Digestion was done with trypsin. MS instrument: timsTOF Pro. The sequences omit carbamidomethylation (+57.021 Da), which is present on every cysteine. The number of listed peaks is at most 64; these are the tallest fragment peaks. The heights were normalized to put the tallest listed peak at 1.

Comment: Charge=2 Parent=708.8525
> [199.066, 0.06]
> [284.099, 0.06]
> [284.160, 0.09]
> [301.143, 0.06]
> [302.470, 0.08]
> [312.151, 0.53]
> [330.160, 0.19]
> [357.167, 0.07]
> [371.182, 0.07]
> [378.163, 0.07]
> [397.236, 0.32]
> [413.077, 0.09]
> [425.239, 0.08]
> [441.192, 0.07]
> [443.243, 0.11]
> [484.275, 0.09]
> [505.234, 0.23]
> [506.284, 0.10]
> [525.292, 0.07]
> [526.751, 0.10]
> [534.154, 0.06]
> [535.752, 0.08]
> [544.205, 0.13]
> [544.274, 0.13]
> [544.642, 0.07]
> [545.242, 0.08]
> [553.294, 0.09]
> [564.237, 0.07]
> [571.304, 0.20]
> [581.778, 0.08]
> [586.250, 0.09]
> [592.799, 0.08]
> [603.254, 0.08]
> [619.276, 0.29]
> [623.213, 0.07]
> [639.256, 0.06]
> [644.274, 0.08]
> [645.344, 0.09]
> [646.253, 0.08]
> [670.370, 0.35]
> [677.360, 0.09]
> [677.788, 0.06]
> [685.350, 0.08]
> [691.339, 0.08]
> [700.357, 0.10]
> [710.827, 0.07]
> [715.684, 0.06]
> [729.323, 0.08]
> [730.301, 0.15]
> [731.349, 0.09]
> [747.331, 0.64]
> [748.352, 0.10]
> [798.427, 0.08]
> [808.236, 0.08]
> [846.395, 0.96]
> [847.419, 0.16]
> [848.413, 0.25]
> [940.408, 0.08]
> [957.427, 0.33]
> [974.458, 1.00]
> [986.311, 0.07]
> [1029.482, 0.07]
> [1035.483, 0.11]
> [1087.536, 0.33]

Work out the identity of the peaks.
505.234 (y4), 619.276 (y5), 747.331 (y6), 846.395 (y7), 974.458 (y8), 1087.536 (y9), 544.274 (y9^2+), 330.160 (b3), 443.243 (b4), 571.304 (b5), 670.370 (b6), 798.427 (b7), 301.143 (y3-H2O), 729.323 (y6-H2O), 730.301 (y6-NH3), 957.427 (y8-NH3), 535.752 (y9-NH3^2+), 199.066 (b2-H2O), 312.151 (b3-H2O), 425.239 (b4-H2O), 553.294 (b5-H2O), 544.205 (QNWD internal)

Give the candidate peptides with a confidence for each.
1) ESLIQVQNWDGK - high, 99%

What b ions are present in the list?
b3, b4, b5, b6 and b7.

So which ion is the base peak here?
What appears at m/z 974.458 is y8, namely the last 8 residues (QVQNWDGK), charge 1+.